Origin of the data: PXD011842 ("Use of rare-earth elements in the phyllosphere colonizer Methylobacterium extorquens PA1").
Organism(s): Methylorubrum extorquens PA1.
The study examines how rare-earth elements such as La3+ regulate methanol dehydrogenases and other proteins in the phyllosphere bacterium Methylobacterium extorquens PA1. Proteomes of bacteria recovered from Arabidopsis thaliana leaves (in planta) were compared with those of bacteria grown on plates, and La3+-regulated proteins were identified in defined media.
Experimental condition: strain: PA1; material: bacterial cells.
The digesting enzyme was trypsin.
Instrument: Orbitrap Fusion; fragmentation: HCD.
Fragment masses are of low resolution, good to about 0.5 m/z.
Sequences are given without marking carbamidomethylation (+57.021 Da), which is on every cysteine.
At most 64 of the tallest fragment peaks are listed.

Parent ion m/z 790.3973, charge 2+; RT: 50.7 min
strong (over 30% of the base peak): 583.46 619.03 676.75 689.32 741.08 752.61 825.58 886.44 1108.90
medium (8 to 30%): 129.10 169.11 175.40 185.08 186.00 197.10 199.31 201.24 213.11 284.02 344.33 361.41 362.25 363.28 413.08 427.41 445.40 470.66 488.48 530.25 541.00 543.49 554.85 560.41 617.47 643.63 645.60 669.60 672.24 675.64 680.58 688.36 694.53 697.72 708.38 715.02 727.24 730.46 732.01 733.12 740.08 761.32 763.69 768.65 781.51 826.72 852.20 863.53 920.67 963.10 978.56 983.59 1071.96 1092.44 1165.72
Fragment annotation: y1 = 175.40; y4 = 488.48; y5 = 617.47; y6 = 688.36; y7 = 825.58; y9 = 1108.90; y10 = 1165.72; y10 2+ = 583.46; y11 2+ = 619.03; y12 2+ = 676.75; y13 2+ = 741.08; b3 = 344.33; b10 = 1092.44; a2 = 201.24; prec-H2O 2+ = 781.51; y7 isotope = 826.72
Best hit: VEDAGPWHAELVTR - 0.99
Chemical formula: C70H106N20O22 | Share of listed intensity explained: 38% | Bonds covered: 10 of 13 | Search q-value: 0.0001 | Stretches of unproven order: P6-W7, L11-T13